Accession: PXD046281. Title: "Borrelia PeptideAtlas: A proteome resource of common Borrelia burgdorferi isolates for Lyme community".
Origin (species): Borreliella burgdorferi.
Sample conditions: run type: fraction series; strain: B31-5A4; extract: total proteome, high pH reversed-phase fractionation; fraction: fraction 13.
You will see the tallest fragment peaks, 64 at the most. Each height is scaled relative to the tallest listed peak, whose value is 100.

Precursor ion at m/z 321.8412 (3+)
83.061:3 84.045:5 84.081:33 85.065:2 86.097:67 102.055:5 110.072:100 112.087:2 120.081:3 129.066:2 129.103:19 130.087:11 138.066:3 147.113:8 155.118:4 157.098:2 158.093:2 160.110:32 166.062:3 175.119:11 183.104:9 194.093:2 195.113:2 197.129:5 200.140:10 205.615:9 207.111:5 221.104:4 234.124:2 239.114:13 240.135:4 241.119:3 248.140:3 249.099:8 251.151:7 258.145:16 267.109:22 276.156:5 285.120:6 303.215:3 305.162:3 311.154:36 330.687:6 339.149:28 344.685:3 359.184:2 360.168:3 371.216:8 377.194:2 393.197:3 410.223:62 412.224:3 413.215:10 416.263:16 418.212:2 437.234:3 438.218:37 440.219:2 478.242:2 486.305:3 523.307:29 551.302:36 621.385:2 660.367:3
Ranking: unassigned